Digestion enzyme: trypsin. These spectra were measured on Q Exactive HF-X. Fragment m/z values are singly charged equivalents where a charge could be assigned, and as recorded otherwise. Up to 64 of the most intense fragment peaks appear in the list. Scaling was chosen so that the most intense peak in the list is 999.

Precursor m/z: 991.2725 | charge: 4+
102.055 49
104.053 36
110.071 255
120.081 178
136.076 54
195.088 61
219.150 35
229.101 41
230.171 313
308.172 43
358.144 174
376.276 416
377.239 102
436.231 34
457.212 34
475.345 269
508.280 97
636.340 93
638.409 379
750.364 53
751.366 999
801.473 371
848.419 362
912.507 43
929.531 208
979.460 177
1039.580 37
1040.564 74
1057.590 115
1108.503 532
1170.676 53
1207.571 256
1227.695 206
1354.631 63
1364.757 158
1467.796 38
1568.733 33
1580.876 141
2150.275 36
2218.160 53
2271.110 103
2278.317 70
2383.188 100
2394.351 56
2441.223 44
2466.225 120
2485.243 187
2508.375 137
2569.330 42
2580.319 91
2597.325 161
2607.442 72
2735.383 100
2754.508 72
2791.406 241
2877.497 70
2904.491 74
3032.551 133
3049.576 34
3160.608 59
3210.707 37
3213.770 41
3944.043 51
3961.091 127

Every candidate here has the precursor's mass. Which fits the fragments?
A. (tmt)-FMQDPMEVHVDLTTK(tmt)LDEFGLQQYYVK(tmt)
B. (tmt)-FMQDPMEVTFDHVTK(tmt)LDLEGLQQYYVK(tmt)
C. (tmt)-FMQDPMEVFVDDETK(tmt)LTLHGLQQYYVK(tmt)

Answer: C ((tmt)-FMQDPMEVFVDDETK(tmt)LTLHGLQQYYVK(tmt)). Matches (b and y ions) = 17 for A, 17 for B and 24 for C.

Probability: 99%
Matched peaks: 102.055 [imm E], 104.053 [imm M], 110.071 [imm H], 120.081 [imm F], 136.076 [imm Y], 195.088 [internal HG], 229.101 [internal PM], 230.171 [intact tag], 308.172 [internal LHG], 358.144 [internal PME], 376.276 [y1], 377.239 [b1], 436.231 [internal HGLQ], 457.212 [internal PMEV], 475.345 [y2], 508.280 [b2], 636.340 [b3], 638.409 [y3], 751.366 [b4], 801.473 [y4], 848.419 [b5], 912.507 [y5-NH3], 929.531 [y5], 979.460 [b6], 1040.564 [y6-NH3], 1057.590 [y6], 1108.503 [b7], 1170.676 [y7], 1207.571 [b8], 1227.695 [y8], 1354.631 [b9], 1364.757 [y9], 1568.733 [b11], 2150.275 [y14], 2271.110 [b15], 2394.351 [y16], 2485.243 [b17], 2580.319 [b18-H2O], 2735.383 [b19]